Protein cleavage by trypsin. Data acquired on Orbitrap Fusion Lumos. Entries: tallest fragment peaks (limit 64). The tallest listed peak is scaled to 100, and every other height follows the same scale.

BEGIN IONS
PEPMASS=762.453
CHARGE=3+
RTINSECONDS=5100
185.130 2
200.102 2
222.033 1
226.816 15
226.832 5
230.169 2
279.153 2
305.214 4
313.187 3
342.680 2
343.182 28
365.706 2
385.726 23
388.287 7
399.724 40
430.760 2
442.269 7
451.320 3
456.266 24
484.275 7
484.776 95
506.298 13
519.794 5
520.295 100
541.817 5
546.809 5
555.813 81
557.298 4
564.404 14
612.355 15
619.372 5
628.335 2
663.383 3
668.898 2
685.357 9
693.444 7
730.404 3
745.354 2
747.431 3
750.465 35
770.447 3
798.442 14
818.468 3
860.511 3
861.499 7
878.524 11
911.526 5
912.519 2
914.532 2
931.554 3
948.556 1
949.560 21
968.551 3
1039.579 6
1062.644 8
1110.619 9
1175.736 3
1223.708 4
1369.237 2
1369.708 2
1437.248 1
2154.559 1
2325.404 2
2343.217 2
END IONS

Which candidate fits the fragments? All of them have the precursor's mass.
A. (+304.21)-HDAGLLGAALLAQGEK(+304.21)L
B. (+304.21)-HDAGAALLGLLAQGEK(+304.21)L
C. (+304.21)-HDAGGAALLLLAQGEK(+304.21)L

The answer is A, (+304.21)-HDAGLLGAALLAQGEK(+304.21)L.

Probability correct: 99%
Annotation:
internal AL 185.130
internal AQ 200.102
b2^2 279.153
intact tag 305.214
internal LAQ 313.187
b4^2 343.182
b5^2 399.724
y5-18^2 430.760
b1 442.269
b6^2 456.266
b7^2 484.776
b8^2 520.295
b9-18^2 546.809
b9^2 555.813
b2 557.298
y2 564.404
b10^2 612.355
internal GEK(+304.21) 619.372
b3 628.335
b11^2 668.898
b4 685.357
y3 693.444
internal QGEK(+304.21) 747.431
y4 750.465
a5 770.447
b5 798.442
y5-18 860.511
y5-17 861.499
y5 878.524
b6 911.526
y6-18 931.554
y6 949.560
b7 968.551
b8 1039.579
y7 1062.644
b9 1110.619
y8 1175.736
b10 1223.708